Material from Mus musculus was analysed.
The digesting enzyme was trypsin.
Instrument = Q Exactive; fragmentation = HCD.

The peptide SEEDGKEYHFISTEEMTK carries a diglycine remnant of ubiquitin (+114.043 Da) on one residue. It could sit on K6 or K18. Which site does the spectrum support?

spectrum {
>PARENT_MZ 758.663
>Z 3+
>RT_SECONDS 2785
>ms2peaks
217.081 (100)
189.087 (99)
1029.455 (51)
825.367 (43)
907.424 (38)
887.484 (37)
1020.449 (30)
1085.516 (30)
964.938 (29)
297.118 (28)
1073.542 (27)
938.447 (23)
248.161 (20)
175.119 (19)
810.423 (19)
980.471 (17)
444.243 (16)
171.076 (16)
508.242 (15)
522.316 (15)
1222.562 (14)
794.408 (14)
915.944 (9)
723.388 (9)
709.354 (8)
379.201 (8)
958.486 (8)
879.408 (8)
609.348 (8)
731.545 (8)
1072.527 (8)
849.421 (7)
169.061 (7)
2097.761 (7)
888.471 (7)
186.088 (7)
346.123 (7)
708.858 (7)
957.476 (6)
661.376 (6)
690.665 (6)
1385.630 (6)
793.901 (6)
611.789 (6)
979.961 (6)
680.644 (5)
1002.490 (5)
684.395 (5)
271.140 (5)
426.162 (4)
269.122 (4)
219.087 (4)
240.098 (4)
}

Site = K6; peptide = SEEDGK(gg)EYHFISTEEMTK. Compatible with y7 at 825.367, y8 at 938.447 and y9 at 1085.516: K6. Not compatible: K18.

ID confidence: high, 90%
What each peak is:
ion	m/z
b2	217.081
a2	189.087
y16^2	1029.455
y7	825.367
y14^2	907.424
y16-H2O^2	1020.449
y9	1085.516
y15^2	964.938
y8	938.447
y2	248.161
y4	508.242
y10	1222.562
y3	379.201
b3	346.123
y11	1385.630
y10^2	611.789